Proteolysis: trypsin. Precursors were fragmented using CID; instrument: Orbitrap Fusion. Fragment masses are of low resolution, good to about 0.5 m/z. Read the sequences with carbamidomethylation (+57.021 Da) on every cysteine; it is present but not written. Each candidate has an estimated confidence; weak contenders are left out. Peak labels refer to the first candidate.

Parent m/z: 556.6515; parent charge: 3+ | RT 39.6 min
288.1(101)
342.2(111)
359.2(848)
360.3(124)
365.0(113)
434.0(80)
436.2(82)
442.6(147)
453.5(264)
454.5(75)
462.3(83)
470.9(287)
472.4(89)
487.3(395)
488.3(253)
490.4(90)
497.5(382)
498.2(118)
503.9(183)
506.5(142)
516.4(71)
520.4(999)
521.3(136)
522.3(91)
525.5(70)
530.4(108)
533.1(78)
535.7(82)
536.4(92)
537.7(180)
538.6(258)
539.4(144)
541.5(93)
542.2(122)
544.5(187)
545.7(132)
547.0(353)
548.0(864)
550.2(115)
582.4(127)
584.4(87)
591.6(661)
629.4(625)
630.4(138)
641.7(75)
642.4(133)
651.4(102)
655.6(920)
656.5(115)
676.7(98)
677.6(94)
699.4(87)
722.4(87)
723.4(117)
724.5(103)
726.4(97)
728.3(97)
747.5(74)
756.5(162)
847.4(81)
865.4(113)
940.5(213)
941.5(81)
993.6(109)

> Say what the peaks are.
359.2 y3+, 487.3 y4+, 629.4 y6+, 728.3 y7+, 756.5 y15++, 584.4 b5+, 940.5 b9+, 470.9 b9++, 520.4 b10++, 591.6 b12++, 655.6 b13++, 342.2 y3-NH3+, 547.0 b11-H2O++, 360.3 y3+ 13C, 630.4 y6+ 13C, 941.5 b9+ 13C

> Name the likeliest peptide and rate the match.
RLQSVLGGEVAAQPSR
Estimated confidence: 99%

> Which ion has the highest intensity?
m/z: 520.4 | Ion: b10++ | Description: the first 10 residues (RLQSVLGGEV), charge 2+